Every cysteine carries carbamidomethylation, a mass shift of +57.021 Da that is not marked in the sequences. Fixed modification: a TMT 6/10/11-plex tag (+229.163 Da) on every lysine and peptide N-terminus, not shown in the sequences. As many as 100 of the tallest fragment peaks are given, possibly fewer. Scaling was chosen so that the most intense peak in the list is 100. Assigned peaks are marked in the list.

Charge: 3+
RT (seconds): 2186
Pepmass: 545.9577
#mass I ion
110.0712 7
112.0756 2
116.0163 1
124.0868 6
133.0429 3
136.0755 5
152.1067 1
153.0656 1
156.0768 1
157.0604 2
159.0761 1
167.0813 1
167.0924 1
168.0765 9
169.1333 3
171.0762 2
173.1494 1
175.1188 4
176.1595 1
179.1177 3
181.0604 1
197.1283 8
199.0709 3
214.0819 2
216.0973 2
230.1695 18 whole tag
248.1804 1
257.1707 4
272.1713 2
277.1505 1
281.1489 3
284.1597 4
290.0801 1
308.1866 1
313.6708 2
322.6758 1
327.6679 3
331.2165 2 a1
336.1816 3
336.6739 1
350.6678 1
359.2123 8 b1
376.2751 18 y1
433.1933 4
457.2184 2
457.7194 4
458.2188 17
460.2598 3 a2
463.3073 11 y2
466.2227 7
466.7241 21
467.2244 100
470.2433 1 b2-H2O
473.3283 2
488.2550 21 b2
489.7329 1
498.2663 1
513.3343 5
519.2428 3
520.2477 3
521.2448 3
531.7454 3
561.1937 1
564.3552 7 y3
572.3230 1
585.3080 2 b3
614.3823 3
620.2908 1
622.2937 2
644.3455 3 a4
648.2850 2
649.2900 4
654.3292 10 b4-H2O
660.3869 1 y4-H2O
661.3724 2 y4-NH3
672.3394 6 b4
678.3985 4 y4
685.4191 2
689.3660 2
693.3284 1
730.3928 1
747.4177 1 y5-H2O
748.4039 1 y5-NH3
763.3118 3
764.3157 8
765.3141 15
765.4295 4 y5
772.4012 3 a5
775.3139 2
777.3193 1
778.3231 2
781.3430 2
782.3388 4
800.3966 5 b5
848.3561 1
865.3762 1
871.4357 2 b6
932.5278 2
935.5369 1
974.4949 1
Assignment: EEPSQASNTSK
Certainty: high, 99%
Close rivals: none in contention
PTMs: only the fixed ones
Molecular formula: C62[13C]8H116N16[15N]2O26
Calculated monoisotopic mass: 1634.8517 Da
Error: -0.3 ppm
Bonds covered: 10 of 10
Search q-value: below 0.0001
Organism: Drosophila melanogaster
Residues whose order the peaks leave open: none

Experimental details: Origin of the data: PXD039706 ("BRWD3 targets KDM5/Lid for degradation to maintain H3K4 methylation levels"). Sample organism: Drosophila melanogaster. Sample details: material: embryos; time: 18-24 h after egg laying; extract: anti-HA immunoprecipitation; mixed conditions: BRWD3-HA IP and Oregon-R control IP, 3 replicates each. Digest: trypsin. These are HCD spectra acquired on Orbitrap Fusion.